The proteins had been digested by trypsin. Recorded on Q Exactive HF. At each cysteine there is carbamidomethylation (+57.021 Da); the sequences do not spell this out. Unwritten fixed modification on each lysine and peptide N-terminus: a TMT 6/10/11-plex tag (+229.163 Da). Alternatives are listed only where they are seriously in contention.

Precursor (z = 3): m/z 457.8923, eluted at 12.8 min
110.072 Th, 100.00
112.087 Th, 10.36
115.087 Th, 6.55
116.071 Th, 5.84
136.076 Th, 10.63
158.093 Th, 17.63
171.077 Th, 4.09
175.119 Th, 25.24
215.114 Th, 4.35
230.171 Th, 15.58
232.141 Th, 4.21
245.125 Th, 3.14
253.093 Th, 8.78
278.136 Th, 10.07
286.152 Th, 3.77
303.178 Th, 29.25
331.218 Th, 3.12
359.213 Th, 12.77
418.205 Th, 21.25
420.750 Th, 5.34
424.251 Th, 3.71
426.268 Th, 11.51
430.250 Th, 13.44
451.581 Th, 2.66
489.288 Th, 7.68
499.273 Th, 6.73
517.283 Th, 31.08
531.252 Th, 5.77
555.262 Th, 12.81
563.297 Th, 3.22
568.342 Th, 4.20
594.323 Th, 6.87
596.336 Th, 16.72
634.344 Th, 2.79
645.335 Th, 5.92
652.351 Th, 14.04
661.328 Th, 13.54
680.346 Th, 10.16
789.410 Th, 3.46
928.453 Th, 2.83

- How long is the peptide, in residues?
  Residues: 10.

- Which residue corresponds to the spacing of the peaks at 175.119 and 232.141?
  Observed 57.022, residue mass 57.021, matched to glycine (G).

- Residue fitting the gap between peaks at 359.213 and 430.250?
  Spacing 71.037 -> alanine (A), residue mass 71.037.

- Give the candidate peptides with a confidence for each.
  EASYHHDAGR
Match confidence: 0.99

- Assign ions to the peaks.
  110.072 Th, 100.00 [H immonium]
112.087 Th, 10.36 [R-NH3 immonium]
115.087 Th, 6.55 [unassigned]
116.071 Th, 5.84 [unassigned]
136.076 Th, 10.63 [Y immonium]
158.093 Th, 17.63 [y1-NH3+]
171.077 Th, 4.09 [unassigned]
175.119 Th, 25.24 [y1+]
215.114 Th, 4.35 [y2-NH3+]
230.171 Th, 15.58 [tag ion]
232.141 Th, 4.21 [y2+]
245.125 Th, 3.14 [unassigned]
253.093 Th, 8.78 [int(HD)]
278.136 Th, 10.07 [y5++]
286.152 Th, 3.77 [y3-NH3+]
303.178 Th, 29.25 [y3+]
331.218 Th, 3.12 [a1+]
359.213 Th, 12.77 [b1+]
418.205 Th, 21.25 [y4+]
420.750 Th, 5.34 [unassigned]
424.251 Th, 3.71 [unassigned]
426.268 Th, 11.51 [unassigned]
430.250 Th, 13.44 [b2+]
451.581 Th, 2.66 [unassigned]
489.288 Th, 7.68 [a3+]
499.273 Th, 6.73 [b3-H2O+]
517.283 Th, 31.08 [b3+]
531.252 Th, 5.77 [unassigned]
555.262 Th, 12.81 [y5+]
563.297 Th, 3.22 [unassigned]
568.342 Th, 4.20 [unassigned]
594.323 Th, 6.87 [unassigned]
596.336 Th, 16.72 [unassigned]
634.344 Th, 2.79 [unassigned]
645.335 Th, 5.92 [unassigned]
652.351 Th, 14.04 [a4+]
661.328 Th, 13.54 [unassigned]
680.346 Th, 10.16 [b4+]
789.410 Th, 3.46 [unassigned]
928.453 Th, 2.83 [unassigned]

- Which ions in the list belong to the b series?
  b1, b2, b3 and b4.

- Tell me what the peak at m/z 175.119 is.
  The ion y1+ gives the peak at m/z 175.119; it corresponds to the last residue (R), charge 1+.